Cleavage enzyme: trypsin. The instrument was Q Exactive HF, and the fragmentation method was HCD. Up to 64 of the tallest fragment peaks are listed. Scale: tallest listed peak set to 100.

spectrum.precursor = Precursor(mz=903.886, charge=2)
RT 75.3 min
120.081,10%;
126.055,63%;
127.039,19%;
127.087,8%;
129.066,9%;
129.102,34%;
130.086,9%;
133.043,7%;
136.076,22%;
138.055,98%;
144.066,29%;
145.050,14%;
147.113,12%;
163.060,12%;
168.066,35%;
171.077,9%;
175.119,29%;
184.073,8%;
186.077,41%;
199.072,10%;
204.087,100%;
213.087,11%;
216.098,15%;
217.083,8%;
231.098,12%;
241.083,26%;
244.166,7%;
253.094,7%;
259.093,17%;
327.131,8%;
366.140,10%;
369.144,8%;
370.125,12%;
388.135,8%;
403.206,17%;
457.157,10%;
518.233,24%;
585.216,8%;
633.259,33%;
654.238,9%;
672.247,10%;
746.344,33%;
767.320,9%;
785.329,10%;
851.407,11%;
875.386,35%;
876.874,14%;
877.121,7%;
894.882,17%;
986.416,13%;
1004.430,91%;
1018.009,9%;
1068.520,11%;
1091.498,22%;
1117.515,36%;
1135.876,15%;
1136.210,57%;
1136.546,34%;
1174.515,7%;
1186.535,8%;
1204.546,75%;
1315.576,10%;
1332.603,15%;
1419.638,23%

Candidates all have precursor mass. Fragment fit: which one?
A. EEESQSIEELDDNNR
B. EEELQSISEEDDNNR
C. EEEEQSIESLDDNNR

EEESQSIEELDDNNR, listed as A. Ion types: b and y; matched: 14 for A, 8 for B and 9 for C.

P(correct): 99%
Ion assignments:
175.119 → y1
199.072 → ES-H2O internal
216.098 → SQ internal
217.083 → ES internal
231.098 → a2
241.083 → b2-H2O
259.093 → b2
370.125 → b3-H2O
388.135 → b3
403.206 → y3
457.157 → b4-H2O
518.233 → y4
585.216 → b5-H2O
633.259 → y5
672.247 → b6-H2O
746.344 → y6
785.329 → b7-H2O
875.386 → y7
894.882 → prec-H2O++
986.416 → y8-H2O
1004.430 → y8
1117.515 → y9
1174.515 → b10
1186.535 → y10-H2O
1204.546 → y10
1315.576 → y11-NH3
1332.603 → y11
1419.638 → y12